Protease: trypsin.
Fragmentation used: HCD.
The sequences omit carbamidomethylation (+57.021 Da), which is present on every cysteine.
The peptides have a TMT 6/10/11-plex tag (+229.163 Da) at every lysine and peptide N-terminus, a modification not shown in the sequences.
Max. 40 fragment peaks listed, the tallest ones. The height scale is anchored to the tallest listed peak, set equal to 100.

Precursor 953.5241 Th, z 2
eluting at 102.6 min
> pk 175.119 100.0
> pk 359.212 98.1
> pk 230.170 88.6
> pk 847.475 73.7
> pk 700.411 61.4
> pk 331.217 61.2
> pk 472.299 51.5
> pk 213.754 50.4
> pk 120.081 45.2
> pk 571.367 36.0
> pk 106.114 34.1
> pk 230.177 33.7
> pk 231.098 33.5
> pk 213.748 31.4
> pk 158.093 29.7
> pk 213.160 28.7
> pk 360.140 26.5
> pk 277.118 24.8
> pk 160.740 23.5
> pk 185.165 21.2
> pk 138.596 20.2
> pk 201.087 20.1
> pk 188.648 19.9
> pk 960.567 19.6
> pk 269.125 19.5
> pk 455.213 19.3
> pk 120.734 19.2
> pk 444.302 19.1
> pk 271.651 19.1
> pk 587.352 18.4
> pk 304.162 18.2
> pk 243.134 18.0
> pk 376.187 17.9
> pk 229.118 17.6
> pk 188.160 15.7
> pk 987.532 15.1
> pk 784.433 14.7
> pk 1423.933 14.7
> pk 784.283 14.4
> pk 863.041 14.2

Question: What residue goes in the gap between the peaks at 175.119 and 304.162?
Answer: Measured gap 129.043 versus residue mass 129.043: a match to glutamate (E).

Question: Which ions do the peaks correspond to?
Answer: 120.081: F immonium, 158.093: y1-NH3+, 175.119: y1+, 185.165: int LV-CO, 201.087: int AE, 213.160: int LV, 229.118: int VE, 230.170: intact tag, 231.098: int TE, 243.134: int EI, 277.118: int EF, 304.162: y2+, 331.217: a1+, 359.212: b1+, 360.140: int TEE, 376.187: int VEF, 444.302: a2+, 472.299: b2+, 571.367: b3+, 587.352: y5+, 700.411: b4+, 847.475: b5+, 960.567: b6+

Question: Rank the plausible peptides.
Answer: ELVEFLTEEIVAER
Certainty: very high, 99%

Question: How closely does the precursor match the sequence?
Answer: We calculate m/z 953.5222, so the error is +2.0 ppm.